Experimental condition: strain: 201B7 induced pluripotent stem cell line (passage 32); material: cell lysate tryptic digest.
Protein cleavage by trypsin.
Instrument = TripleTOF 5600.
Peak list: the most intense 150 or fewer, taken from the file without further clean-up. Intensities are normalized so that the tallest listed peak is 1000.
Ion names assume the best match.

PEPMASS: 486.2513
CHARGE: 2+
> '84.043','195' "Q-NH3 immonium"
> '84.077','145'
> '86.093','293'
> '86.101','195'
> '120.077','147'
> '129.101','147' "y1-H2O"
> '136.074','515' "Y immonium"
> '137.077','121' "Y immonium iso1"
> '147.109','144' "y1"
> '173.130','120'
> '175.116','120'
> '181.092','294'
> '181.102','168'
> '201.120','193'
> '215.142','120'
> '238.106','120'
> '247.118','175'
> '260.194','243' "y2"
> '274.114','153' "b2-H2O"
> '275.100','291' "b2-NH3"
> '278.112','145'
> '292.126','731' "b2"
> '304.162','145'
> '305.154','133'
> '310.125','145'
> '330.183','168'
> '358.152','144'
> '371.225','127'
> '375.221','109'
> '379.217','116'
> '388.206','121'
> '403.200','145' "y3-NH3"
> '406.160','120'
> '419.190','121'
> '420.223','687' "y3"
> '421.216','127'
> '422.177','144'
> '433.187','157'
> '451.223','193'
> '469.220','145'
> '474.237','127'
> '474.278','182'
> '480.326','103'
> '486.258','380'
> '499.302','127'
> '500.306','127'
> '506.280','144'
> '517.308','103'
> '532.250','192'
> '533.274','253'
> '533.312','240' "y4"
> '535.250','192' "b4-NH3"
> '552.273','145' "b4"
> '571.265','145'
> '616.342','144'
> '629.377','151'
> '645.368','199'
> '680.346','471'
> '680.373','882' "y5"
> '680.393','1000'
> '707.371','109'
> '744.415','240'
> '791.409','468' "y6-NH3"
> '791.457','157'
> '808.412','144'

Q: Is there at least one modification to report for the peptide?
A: Yes, carbamidomethylation on C5.

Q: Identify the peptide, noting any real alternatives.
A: YQFLC[+57.0215]LK
Chance of being right: 95%

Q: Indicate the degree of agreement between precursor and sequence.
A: The mass error is -6.8 ppm, as the calculated m/z is 486.2546.

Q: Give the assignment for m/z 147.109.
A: The peak at m/z 147.109 comes from y1, that is, the last residue (K), charge 1+.

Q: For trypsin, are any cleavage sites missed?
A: No, none.

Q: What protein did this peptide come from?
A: Tubulin-specific chaperone E (TBCE, Q15813), residues 418 to 424.